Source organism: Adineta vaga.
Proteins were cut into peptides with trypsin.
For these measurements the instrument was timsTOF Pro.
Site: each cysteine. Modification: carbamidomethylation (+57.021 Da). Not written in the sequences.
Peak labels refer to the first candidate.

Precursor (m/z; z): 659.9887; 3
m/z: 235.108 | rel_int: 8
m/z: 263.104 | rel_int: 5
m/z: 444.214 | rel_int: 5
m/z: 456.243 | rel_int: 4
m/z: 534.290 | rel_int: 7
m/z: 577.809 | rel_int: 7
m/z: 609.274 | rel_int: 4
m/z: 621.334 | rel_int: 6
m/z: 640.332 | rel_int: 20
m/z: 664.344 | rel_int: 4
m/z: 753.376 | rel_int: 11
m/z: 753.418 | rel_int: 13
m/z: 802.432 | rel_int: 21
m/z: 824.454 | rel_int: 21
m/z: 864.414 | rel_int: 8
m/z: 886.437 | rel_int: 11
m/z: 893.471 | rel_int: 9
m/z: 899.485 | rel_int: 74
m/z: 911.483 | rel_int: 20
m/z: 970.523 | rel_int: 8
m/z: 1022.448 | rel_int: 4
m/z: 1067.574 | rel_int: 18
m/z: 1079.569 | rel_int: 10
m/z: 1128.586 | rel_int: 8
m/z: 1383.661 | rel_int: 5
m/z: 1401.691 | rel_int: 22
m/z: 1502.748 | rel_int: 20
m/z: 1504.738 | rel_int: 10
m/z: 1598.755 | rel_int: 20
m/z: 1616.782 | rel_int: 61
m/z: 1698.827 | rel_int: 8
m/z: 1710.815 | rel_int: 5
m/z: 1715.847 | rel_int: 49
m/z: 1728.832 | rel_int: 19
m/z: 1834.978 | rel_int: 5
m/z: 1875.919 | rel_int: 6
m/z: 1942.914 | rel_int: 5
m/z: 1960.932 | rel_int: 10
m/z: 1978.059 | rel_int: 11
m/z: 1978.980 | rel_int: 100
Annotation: 886.437 (y7), 1128.586 (y9), 621.334 (y10^2), 1401.691 (y11), 1502.748 (y12), 1616.782 (y13), 1715.847 (y14), 263.104 (b2), 1598.755 (y13-H2O), 1698.827 (y14-NH3), 235.108 (a2)
Peptide call: DFVNTCLNKDENQRPK, 90%
Mods: only the fixed ones; Formula: C82H132N26O29S; Monoisotopic mass: 1976.9374 Da; Mass error: +3.5 ppm; Order taken from the database: D1-F2, N8-K9, D10-K16